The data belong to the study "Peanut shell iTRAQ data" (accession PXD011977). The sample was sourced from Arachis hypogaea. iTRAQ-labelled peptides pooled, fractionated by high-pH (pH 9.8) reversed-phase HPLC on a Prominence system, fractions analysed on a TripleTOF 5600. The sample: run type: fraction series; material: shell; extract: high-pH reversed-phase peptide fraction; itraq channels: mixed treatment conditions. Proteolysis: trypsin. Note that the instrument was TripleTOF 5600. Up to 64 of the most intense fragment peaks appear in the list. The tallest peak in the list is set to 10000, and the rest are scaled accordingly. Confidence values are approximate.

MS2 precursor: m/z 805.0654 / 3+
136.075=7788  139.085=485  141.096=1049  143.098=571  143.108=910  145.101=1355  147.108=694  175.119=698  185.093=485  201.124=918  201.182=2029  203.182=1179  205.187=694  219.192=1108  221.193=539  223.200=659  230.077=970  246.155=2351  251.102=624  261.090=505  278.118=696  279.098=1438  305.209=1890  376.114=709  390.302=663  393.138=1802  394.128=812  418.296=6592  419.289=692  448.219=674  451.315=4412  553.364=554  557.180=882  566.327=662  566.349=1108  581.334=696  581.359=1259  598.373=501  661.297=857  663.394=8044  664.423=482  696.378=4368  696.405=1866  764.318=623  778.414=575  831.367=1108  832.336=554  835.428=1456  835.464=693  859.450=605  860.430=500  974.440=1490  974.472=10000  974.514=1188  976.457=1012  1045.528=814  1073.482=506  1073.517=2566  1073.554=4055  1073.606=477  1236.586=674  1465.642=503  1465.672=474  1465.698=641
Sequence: (+304.21)-IYDYDVYNDLGDPDK(+304.21) (99%)
Elemental formula: C95[13C]14H161N23[15N]2O36; Calculated monoisotopic mass: 2412.1946 Da; Error: -8.4 ppm; Bond coverage: 12 of 14; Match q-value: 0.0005; Measured neutral mass: 2412.174 Da
Assignments:
974.47,b5
663.39,y3
136.08,Imm-Y
418.30,b1
451.32,y1
696.38,b3
1073.55,b6
305.21,cleaved tag
393.14,int YND
279.10,int YD
581.36,b2
566.35,y2
230.08,int ND
1045.53,y7-H2O
1236.59,b7
390.30,a1
251.10,int YD-CO
859.45,b4
778.41,y4
553.36,a2
1465.67,b9